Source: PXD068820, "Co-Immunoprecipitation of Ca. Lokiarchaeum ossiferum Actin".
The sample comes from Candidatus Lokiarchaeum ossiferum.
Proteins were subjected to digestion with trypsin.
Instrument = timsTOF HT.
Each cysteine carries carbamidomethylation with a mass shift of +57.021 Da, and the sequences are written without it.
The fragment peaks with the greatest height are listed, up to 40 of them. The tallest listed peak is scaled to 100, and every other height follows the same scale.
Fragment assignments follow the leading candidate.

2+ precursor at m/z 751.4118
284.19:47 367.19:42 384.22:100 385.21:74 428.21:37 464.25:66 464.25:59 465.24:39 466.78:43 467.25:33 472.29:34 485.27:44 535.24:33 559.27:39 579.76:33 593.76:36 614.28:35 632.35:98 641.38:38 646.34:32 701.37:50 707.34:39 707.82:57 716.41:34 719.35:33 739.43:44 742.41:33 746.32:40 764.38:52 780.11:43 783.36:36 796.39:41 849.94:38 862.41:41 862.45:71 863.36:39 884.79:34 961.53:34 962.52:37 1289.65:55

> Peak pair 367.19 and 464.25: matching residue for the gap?
Gap: 97.06 | Match: proline (P) | Residue mass: 97.05

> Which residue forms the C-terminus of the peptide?
Lysine, written K.

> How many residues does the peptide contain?
15 residues long.

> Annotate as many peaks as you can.
  367.19 y3 +YGK
  464.25 y4 +P
  632.35 y6 +PA
  862.45 y8 +VM
  961.53 y9 +V
  1289.65 y13
  739.43 b8
  742.41 parent-H2O 2+

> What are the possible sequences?
LVGGDVVVMPAPYGK
Confidence: firm, 99%